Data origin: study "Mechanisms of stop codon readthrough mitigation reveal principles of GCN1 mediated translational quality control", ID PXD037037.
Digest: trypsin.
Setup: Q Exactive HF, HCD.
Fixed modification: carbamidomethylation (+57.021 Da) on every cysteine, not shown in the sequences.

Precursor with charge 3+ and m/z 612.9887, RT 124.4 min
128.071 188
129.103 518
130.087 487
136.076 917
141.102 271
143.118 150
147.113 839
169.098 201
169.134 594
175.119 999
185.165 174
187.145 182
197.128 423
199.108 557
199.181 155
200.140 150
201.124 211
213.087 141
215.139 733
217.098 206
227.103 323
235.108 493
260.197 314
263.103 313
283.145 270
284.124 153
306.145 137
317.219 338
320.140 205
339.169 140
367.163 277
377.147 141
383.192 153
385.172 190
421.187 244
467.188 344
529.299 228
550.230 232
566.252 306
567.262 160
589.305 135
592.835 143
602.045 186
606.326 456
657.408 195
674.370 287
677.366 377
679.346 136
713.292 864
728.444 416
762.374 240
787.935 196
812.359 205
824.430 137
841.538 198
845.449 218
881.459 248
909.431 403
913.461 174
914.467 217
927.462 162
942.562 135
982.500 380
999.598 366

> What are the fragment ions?
129.10 y1-H2O+
130.09 y1-NH3+
136.08 Y immonium
147.11 y1+
235.11 a2+
260.20 y2+
263.10 b2+
317.22 y3+
377.15 b3+
383.19 LPDG internal
529.30 y5+
592.84 y11++
674.37 y12++
787.94 y14++
845.45 y15++

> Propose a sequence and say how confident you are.
- FDNLYGIRESLPDGIK, 99%

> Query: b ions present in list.
b2 and b3.

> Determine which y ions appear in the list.
y1, y2, y3, y5, y11, y12, y14 and y15.

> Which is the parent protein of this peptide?
Adenosylhomocysteinase (ahcy-1, P27604, Caenorhabditis elegans), residues 191 to 206.